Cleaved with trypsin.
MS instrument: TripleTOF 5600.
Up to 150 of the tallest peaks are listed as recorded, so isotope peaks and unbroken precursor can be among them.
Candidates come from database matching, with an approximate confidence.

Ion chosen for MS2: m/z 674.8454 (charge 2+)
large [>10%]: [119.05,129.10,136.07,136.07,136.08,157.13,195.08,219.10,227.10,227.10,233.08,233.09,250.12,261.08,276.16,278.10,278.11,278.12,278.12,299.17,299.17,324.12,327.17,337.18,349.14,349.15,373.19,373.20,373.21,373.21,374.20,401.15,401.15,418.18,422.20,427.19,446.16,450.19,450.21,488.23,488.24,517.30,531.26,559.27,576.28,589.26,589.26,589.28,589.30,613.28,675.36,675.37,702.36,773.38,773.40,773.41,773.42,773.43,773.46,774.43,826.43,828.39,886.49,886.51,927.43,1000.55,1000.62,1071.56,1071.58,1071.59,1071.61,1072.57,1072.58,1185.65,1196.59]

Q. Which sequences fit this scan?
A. YNANLALTDPEK
ID confidence: 99%

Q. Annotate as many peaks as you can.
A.
mz,ion
250.12,a2
261.08,b2-NH3
276.16,y2
278.11,b2
349.15,b3
373.21,y3
446.16,b4-NH3
488.24,y4
576.28,b5
589.28,y5
702.36,y6
773.41,y7
886.49,y8
1000.55,y9
1071.56,y10

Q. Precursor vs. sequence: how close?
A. Using the theoretical m/z of 674.8408, one obtains an error of +6.8 ppm.

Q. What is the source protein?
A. Glucose-1-phosphate adenylyltransferase (STA6, Q9LLL6), residues 352 to 363.